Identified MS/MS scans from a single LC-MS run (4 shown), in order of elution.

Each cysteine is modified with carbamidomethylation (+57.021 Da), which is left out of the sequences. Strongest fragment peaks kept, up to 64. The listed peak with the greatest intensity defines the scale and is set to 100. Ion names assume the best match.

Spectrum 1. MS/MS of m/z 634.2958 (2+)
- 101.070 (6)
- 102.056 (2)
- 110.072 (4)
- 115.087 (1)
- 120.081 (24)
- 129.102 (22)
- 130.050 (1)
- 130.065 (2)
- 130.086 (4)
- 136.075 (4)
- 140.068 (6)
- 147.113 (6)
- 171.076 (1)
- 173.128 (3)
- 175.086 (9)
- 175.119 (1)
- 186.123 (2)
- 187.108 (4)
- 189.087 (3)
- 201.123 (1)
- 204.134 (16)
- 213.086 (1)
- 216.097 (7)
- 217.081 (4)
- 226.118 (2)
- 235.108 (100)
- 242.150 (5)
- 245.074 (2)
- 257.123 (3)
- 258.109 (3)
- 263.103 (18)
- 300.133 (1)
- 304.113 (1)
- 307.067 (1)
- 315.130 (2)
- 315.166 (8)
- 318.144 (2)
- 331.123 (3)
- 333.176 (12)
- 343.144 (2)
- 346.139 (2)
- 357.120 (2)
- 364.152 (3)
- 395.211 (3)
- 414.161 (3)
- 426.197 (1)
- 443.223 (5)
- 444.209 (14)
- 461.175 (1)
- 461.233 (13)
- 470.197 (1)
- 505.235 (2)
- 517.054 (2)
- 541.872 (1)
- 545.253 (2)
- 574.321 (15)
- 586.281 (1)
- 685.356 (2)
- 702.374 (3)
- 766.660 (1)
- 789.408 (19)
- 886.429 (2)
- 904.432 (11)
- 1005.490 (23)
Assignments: y1 +K (147.113), y2 +G (204.134), y3 +E (333.176), y4 +Q (461.233), y5 +L (574.321), y6 +Q (702.374), y7 +S (789.408), y7(2+) (395.211), y8 +D (904.432), y9 +T (1005.490), b2 +DF (263.103), b3 +T (364.152), y1-H2O (129.102), y1-NH3 (130.086), y2-H2O (186.123), y2-NH3 (187.108), y3-H2O (315.166), y4-H2O (443.223), y4-NH3 (444.209), y6-NH3 (685.356), y8-H2O (886.429), b3-H2O (346.139), b4-H2O (461.175), a2 (235.108), internal TD-CO (189.087), internal SQ (216.097), internal TD (217.081), internal QL (242.150), internal QE (258.109), internal TDS (304.113), internal QEG (315.130), internal DSQ (331.123), Q immonium (101.070), E immonium (102.056), F immonium (120.081)
Putative IDs:
1) DFTDSQLQEGK (99%)
Formula: C53H82N14O22
Order taken from the database: D1-F2

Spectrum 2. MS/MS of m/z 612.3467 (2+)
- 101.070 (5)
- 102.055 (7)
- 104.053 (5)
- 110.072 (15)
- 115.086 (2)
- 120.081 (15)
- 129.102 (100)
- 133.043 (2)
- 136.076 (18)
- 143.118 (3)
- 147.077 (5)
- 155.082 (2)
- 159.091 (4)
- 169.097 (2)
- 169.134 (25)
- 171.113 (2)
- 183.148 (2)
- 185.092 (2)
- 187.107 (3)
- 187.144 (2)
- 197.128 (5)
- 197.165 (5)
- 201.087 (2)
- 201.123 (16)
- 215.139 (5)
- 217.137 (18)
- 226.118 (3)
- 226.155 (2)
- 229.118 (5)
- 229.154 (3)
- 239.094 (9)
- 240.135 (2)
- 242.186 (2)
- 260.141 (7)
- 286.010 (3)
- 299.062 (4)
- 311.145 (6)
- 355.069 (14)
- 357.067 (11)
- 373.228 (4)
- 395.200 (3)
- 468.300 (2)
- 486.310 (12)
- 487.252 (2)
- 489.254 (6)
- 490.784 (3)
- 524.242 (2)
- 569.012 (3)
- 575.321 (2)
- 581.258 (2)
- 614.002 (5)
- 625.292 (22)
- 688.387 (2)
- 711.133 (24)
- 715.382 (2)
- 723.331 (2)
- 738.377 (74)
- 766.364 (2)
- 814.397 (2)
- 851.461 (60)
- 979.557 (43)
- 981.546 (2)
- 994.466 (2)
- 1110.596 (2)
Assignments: y3 +RGY (395.200), y4 +E (524.242), y5 +T (625.292), y6 +L (738.377), y7 +I (851.461), y8 +K (979.557), y9 +M (1110.596), b3 +LMK (373.228), b4 +I (486.310), b4-H2O (468.300), a2 (217.137), internal LT-CO (187.144), internal LT-H2O (197.128), internal LT (215.139), internal KI (242.186), internal MK (260.141), E immonium (102.055), M immonium (104.053), Y immonium (136.076)
Putative IDs:
1) LMKILTERGY (99%)
Formula: C55H94N14O15S
Order taken from the database: R8-Y10

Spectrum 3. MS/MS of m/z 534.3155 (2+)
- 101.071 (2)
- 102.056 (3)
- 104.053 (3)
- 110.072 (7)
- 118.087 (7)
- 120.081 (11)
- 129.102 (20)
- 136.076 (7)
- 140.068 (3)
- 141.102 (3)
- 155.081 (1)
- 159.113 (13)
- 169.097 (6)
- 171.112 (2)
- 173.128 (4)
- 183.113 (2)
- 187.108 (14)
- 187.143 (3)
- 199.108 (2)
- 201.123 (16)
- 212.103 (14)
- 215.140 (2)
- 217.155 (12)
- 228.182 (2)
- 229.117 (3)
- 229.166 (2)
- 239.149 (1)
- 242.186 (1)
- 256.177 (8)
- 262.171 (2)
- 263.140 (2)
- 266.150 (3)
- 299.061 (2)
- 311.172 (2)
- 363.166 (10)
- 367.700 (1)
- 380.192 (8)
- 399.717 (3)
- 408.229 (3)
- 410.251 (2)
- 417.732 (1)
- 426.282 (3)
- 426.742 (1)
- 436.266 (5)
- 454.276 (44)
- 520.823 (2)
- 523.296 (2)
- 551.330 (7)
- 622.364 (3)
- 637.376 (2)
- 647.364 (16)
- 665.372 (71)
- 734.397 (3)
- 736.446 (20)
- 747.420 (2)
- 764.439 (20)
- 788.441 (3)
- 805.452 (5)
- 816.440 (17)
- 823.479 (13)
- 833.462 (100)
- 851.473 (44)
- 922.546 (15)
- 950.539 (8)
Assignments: y1 +V (118.087), y2 +V (217.155), b2 +RV (256.177), b4 +PT (454.276), b5 +P (551.330), b6 +N (665.372), b7 +V (764.439), b8 +S (851.473), b9 +V (950.539), b2-NH3 (239.149), b4-H2O (436.266), b6-H2O (647.364), b7-NH3 (747.420), b8-H2O (833.462), a2 (228.182), a4 (426.282), a6 (637.376), a7 (736.446), a8 (823.479), a9 (922.546), internal VS-CO (159.113), internal VS-H2O (169.097), internal PT-CO (171.112), internal VS (187.108), internal PT (199.108), internal PN (212.103), internal PNV (311.172)
Putative IDs:
1) RVPTPNVSVV (98%)
Formula: C47H82N14O14
Order taken from the database: R1-V2, P3-T4

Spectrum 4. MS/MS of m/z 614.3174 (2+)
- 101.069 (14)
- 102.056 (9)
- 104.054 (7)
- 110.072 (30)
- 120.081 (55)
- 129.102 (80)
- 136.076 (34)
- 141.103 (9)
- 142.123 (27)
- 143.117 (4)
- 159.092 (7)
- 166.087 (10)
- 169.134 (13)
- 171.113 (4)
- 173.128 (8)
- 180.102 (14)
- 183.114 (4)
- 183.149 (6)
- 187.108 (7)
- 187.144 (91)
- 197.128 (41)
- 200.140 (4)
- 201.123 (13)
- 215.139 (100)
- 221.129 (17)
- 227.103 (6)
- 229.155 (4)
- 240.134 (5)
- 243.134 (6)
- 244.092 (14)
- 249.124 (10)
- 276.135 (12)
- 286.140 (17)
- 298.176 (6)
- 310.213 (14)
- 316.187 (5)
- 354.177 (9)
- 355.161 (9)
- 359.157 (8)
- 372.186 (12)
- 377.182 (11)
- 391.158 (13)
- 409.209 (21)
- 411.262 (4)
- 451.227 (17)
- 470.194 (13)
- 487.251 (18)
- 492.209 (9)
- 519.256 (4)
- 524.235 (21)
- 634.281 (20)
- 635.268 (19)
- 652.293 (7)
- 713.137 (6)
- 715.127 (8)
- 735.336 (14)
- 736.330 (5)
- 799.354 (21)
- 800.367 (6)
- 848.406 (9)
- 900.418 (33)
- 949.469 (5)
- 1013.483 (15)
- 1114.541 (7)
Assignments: y1 +F (166.087), y3 +KD (409.209), y4 +D (524.235), y5 +Q (652.293), y6 +F (799.354), y7 +T (900.418), y8 +I (1013.483), y9 +T (1114.541), b2 +IT (215.139), y5-H2O (634.281), y5-NH3 (635.268), b2-H2O (197.128), b3-H2O (310.213), b4-H2O (411.262), a2 (187.144), internal TF-CO (221.129), internal QD (244.092), internal TF (249.124), internal FQ (276.135), internal TIT-H2O (298.176), internal TIT (316.187), internal DKD (359.157), internal QDK (372.186), internal TFQ (377.182), internal FQD (391.158), internal TFQD (492.209), internal FQDK (519.256), Q immonium (101.069), F immonium (120.081)
Putative IDs:
1) ITITFQDKDF (99%)
Formula: C57H86N12O18
Order taken from the database: K8-D9

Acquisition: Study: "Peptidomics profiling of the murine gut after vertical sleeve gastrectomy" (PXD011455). Organism(s): Mus musculus. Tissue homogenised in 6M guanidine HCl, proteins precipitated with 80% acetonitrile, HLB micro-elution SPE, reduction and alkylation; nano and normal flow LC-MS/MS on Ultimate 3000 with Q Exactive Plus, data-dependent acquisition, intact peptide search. Sample conditions: extract: 80% acetonitrile supernatant, HLB solid phase extraction, reduced and alkylated peptides. Digestion: none; peptides measured without protease treatment.